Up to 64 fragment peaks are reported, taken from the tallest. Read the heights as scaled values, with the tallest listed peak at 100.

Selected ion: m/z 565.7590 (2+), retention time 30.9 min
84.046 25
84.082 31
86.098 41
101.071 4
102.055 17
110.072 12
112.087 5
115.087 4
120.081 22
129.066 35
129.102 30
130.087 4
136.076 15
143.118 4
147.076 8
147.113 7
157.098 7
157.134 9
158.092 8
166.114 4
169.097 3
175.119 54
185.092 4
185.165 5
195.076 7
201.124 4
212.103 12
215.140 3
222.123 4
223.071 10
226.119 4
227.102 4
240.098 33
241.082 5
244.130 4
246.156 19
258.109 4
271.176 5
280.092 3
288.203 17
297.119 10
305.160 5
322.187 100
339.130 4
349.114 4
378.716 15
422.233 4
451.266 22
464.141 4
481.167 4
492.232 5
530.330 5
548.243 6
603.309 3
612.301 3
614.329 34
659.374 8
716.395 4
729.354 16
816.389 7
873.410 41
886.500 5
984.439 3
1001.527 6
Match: EQGSDYYIR 99%
Molecular formula: C49H71N13O18
Theoretical neutral mass: 1129.5040 Da
Precursor error: -0.5 ppm
Intensity explained: 42%
Cleavages seen: 7 of 8
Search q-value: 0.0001
Observed mass: 1129.503 Da
Interpreted peaks:
* 175.119 = y1
* 288.203 = y2
* 451.266 = y3
* 614.329 = y4
* 729.354 = y5
* 816.389 = y6
* 873.410 = y7
* 258.109 = b2
* 158.092 = y1-NH3
* 271.176 = y2-NH3
* 984.439 = y8-NH3
* 492.232 = y8-H2O^2
* 240.098 = b2-H2O
* 241.082 = b2-NH3
* 297.119 = b3-H2O
* 102.055 = a1
* 86.098 = Imm-L/I
* 101.071 = Imm-Q
* 112.087 = Imm-R-NH3
* 136.076 = Imm-Y

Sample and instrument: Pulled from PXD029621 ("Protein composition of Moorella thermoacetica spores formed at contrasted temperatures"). Source organism: Moorella thermoacetica ATCC 39073. The study asks how sporulation temperature affects the structure and protein composition of Moorella thermoacetica spores. Spores were produced at the optimal (55 °C) or low-limit (45 °C) temperature, and total spore protein extracts were compared by label-free shotgun proteomics on three biological replicates per temperature. Conditions of this sample: strain: ATCC 39073; material: spores; treatment: sporulation at 55 °C; medium: meat liver agar; extract: total spore protein extract. Enzyme used for proteolysis: trypsin. Fragmentation: HCD; instrument: Exactive Plus.